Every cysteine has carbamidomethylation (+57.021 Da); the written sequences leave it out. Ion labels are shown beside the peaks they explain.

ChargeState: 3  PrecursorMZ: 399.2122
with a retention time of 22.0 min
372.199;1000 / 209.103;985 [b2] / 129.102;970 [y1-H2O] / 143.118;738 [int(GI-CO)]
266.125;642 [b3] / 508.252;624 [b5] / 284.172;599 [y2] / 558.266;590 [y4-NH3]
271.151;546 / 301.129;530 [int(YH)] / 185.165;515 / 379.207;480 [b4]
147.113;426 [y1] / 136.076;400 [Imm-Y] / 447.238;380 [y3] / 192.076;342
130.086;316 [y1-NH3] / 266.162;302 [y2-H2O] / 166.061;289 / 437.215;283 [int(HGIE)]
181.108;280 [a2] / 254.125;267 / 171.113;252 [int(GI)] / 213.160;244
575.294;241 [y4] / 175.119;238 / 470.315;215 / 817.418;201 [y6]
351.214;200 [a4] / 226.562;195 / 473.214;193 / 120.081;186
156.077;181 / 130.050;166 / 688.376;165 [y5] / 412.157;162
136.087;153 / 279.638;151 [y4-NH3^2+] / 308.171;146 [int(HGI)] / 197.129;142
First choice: AHGIELQYHK
Chance of being right: 0.99
Runners-up: nothing close
Chemical formula: C54H82N16O15 | Error: +0.2 ppm | Bonds covered: 8 of 9 | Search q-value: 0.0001 | Organism: Fervidobacterium pennivorans

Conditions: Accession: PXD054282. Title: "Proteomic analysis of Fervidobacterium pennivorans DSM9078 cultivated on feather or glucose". The biological material was derived from Fervidobacterium pennivorans DSM 9078. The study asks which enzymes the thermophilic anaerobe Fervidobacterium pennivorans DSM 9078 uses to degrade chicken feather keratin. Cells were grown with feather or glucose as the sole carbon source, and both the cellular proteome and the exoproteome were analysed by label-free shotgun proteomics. Sample details: strain: DSM 9078; genome: CP003260. Digestion enzyme: trypsin. Run on Orbitrap Exploris 480.